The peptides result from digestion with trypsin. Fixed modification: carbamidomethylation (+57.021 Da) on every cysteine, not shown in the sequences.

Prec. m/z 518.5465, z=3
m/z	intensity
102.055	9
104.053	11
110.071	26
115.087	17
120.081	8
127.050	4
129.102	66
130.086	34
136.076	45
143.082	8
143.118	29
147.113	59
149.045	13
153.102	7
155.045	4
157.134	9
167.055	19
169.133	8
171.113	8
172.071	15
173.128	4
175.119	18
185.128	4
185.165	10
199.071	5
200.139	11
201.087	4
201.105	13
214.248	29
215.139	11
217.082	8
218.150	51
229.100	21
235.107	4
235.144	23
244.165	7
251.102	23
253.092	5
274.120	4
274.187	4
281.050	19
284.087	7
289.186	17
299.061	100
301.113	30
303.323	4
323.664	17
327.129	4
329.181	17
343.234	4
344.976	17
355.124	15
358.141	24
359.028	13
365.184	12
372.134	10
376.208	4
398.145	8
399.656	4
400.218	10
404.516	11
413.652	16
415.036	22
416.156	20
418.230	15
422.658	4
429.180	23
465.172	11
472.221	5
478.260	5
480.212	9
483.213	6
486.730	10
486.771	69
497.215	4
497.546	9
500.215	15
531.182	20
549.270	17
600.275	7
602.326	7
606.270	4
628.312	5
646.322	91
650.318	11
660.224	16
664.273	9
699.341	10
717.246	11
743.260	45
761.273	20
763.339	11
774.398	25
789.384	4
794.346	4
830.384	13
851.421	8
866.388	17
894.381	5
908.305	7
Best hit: DYHDETM(+15.99)PMEAAK (confident)
Elemental formula: C64H96N16O25S2
Cleavages seen: 10 of 12
Precursor neutral mass: 1552.618 Da
Annotated peaks: y1+ = 147.113, y2+ = 218.150, y3+ = 289.186, y4+ = 418.230, y5+ = 549.270, y6+ = 646.322, y6++ = 323.664, b3+ = 416.156, b4+ = 531.182, b5+ = 660.224, b6+ = 761.273, b7+ = 908.305, y1-H2O+ = 129.102, y1-NH3+ = 130.086, y2-H2O+ = 200.139, y4-H2O+ = 400.218, y4-NH3++ = 201.105, y6-H2O+ = 628.312, b3-H2O+ = 398.145, b6-H2O+ = 743.260, b6-H2O++ = 372.134, a2+ = 251.102, p-CH4SO+++ = 497.215, int PME = 358.141, int PMEA = 429.180, int PMEAA = 500.215, E immonium = 102.055, M immonium = 104.053, H immonium = 110.071, Y immonium = 136.076